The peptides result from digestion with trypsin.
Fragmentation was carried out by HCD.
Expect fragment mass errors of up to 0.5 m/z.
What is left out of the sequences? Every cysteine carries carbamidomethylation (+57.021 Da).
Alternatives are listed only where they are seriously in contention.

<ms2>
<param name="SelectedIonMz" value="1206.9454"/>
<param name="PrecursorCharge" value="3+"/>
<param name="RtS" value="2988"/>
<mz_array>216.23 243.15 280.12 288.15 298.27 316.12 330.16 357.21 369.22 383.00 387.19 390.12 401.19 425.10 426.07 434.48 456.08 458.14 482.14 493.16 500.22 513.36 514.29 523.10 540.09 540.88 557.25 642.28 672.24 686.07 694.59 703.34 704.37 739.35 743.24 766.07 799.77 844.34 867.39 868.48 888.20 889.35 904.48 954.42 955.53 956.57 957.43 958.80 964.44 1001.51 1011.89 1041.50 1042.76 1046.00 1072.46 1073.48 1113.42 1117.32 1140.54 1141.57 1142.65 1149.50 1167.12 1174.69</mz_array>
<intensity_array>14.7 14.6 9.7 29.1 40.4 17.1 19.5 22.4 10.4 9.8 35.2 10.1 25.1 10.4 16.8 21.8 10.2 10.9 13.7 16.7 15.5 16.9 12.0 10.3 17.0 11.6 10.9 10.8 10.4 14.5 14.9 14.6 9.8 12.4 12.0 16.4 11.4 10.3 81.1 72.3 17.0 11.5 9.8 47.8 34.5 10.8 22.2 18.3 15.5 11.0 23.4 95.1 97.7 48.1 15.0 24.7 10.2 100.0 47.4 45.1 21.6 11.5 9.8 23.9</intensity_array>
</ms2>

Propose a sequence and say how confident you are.
VSEALSEKLDEADPISQNYFLEVSSPGAERPLK
Match probability: 0.99

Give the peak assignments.
288.15 (a3), 316.12 (b3), 357.21 (y3), 387.19 (b4), 482.14 (b5-H2O), 500.22 (b5), 513.36 (y4), 642.28 (y5), 844.34 (b8), 867.39 (y8), 954.42 (y9), 955.53 (y9 M+1), 957.43 (b9), 964.44 (b18++), 1041.50 (y10), 1046.00 (b19++), 1072.46 (b10), 1140.54 (y11)

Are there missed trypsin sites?
Cleavage was missed after K8, for a total of 1.